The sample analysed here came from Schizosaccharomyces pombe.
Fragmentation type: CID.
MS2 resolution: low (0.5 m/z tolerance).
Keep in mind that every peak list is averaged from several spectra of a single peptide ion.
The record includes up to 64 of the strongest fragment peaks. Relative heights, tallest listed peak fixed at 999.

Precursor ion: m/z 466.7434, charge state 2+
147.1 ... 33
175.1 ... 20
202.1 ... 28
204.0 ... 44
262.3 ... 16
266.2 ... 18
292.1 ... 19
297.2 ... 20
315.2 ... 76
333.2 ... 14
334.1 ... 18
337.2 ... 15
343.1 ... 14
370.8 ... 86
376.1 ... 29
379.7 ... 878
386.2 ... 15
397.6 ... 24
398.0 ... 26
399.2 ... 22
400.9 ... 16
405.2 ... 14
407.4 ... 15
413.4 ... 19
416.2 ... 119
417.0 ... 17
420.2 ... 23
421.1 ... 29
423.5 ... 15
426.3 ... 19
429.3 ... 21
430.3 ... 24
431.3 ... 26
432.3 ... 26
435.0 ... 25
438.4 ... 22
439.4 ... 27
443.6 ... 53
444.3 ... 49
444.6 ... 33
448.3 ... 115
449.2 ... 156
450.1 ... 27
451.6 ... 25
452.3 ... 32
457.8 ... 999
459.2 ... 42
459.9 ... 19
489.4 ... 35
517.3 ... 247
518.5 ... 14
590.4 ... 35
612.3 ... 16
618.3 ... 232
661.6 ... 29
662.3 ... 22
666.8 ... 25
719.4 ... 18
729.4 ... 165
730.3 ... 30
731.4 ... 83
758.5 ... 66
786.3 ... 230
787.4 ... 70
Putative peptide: NSLTPASSR - near certain, 99%
Mods: none | Chemical formula: C37H65N13O15 | Calculated monoisotopic mass: 931.4723 Da | Backbone bonds with an ion: 5 of 8 | Species: Schizosaccharomyces pombe | Order taken from the database: N1-S2, A6-S8
Peaks accounted for:
* 420.2 = y4
* 517.3 = y5
* 618.3 = y6
* 731.4 = y7
* 202.1 = b2
* 315.2 = b3
* 416.2 = b4
* 758.5 = b8
* 297.2 = b3-H2O
* 457.8 = p-H2O(2+)